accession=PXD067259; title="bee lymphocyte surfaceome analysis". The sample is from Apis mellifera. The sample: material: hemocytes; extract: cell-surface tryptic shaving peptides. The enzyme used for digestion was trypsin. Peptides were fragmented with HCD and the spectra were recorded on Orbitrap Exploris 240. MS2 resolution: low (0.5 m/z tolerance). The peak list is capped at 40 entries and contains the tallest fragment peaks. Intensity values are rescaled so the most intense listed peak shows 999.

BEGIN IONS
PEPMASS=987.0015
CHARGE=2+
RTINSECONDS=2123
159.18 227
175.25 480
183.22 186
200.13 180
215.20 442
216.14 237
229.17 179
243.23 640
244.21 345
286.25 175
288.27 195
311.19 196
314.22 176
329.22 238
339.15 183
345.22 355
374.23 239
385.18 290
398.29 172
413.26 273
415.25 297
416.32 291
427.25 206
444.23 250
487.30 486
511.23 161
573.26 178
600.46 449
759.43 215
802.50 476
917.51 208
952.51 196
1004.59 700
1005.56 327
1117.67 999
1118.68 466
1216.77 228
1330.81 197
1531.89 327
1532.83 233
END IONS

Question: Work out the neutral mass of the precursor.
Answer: 1971.988 Da. Working: subtract the proton mass 1.00728 from the m/z, then multiply by 2.

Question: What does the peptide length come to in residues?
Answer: Peptide length = 18 residues.

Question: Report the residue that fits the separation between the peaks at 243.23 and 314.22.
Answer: Here the gap is 70.99, a match for alanine (A) with its residue mass of 71.04.

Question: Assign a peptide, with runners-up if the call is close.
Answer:
1. IEAQSNNVLSDSDLAQLR 99%

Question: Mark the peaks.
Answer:
ion	m/z
y1	175.25
a2	215.20
b2	243.23
a3	286.25
y2	288.27
b3	314.22
y3-H2O	398.29
y3	416.32
y4	487.30
b5-H2O	511.23
y5	600.46
y7	802.50
y8	917.51
b9-NH3	952.51
y9	1004.59
y9 isotope	1005.56
y10	1117.67
y10 isotope	1118.68
y11	1216.77
y12	1330.81
y14	1531.89
y14 isotope	1532.83

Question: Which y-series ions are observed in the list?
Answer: y1, y2, y3, y4, y5, y7, y8, y9, y10, y11, y12 and y14.